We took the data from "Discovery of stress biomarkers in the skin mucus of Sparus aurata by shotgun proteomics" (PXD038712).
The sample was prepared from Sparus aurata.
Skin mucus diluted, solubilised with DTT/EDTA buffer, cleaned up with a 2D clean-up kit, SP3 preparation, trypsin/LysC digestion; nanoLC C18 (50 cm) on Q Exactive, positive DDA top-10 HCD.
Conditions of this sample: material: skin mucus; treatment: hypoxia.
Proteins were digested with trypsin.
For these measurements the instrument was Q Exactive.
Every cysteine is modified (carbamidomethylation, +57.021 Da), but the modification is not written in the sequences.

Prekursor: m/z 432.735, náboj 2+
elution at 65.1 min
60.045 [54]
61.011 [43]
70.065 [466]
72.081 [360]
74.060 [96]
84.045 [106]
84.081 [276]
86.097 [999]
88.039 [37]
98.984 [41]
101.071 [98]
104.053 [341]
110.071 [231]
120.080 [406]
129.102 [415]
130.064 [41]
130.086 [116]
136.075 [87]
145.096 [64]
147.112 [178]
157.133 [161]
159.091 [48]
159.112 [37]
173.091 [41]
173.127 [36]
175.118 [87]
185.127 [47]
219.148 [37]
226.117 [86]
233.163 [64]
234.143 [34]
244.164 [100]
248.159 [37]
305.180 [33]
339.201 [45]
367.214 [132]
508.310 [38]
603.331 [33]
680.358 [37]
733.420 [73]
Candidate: MPQLFTK, strong, 95%
Modifications: none
Calculated mass: 863.4575 Da
Explained intensity: 69%
Backbone bonds with an ion: 4 of 6
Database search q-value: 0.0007
Source protein: Ecm29 proteasome adaptor and scaffold (ECPAS, A0A671YEI5)
Protein positions: 425-431
Species: Sparus aurata
Order taken from the database: P2-Q3, L4-F5
Ion assignments:
60.045 [54] "none"
61.011 [43] "none"
70.065 [466] "imm. P"
72.081 [360] "none"
74.060 [96] "imm. T"
84.045 [106] "imm. Q-NH3"
84.081 [276] "imm. K-NH3"
86.097 [999] "imm. L/I"
88.039 [37] "none"
98.984 [41] "none"
101.071 [98] "imm. Q"
104.053 [341] "imm. M"
110.071 [231] "none"
120.080 [406] "imm. F"
129.102 [415] "y1-H2O"
130.064 [41] "none"
130.086 [116] "y1-NH3"
136.075 [87] "none"
145.096 [64] "none"
147.112 [178] "y1"
157.133 [161] "none"
159.091 [48] "none"
159.112 [37] "none"
173.091 [41] "none"
173.127 [36] "none"
175.118 [87] "none"
185.127 [47] "none"
219.148 [37] "none"
226.117 [86] "PQ internal"
233.163 [64] "none"
234.143 [34] "none"
244.164 [100] "none"
248.159 [37] "y2"
305.180 [33] "none"
339.201 [45] "PQL internal"
367.214 [132] "y6++"
508.310 [38] "y4"
603.331 [33] "none"
680.358 [37] "none"
733.420 [73] "y6"